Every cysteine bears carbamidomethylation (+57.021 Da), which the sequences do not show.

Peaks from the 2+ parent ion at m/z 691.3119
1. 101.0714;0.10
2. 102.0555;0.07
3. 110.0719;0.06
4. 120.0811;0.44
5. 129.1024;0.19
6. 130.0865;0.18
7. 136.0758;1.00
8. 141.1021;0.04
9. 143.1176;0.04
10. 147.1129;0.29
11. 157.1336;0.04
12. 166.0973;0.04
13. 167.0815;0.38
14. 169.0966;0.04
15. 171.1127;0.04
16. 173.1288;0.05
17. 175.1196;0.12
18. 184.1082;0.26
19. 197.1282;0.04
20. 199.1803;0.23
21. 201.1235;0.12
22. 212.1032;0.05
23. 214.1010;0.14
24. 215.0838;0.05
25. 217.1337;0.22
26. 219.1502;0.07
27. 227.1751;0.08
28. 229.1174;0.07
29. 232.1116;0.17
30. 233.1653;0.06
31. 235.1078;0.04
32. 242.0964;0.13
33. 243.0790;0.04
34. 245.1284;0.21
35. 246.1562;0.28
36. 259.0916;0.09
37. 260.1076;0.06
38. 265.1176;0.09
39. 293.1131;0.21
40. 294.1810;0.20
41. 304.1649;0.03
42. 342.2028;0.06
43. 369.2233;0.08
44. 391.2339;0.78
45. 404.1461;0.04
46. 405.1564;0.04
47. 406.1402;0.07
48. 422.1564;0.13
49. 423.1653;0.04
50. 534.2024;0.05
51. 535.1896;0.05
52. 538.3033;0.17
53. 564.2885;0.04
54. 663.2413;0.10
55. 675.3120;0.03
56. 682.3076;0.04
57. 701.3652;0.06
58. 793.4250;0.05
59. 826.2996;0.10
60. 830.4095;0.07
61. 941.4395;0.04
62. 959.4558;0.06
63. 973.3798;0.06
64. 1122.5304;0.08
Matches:
* QMYEEYFPFK (prob. 0.99)
Calculated monoisotopic mass: 1380.6060 Da | Explained intensity: 67% | Cleavages seen: 8 of 9 | Protein match: Peptidase M3A/M3B catalytic domain-containing protein (eelo-2, O62512) | Taxon: Caenorhabditis elegans | Order not shown by the fragments: Q1-M2
Annotated peaks:
* 101.0714 = a1
* 102.0555 = Imm-E
* 120.0811 = Imm-F
* 129.1024 = y1-H2O
* 130.0865 = y1-NH3
* 136.0758 = Imm-Y
* 147.1129 = y1
* 217.1337 = internal FP-CO
* 232.1116 = a2
* 242.0964 = b2-H2O
* 243.0790 = b2-NH3
* 245.1284 = internal FP
* 259.0916 = internal EE
* 260.1076 = b2
* 265.1176 = internal YE-CO
* 293.1131 = internal YE
* 294.1810 = y2
* 391.2339 = y3
* 404.1461 = internal YEE-H2O
* 405.1564 = b3-H2O
* 406.1402 = b3-NH3
* 422.1564 = internal YEE
* 423.1653 = b3
* 534.2024 = b4-H2O
* 535.1896 = b4-NH3
* 538.3033 = y4
* 663.2413 = b5-H2O
* 682.3076 = parent-H2O(2+)
* 701.3652 = y5
* 826.2996 = b6-H2O
* 830.4095 = y6
* 941.4395 = y7-H2O
* 959.4558 = y7
* 973.3798 = b7-H2O

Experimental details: Species listed for the study: Caenorhabditis elegans and Homo sapiens. The protease used was trypsin. Fragmentation: HCD; instrument: Q Exactive HF.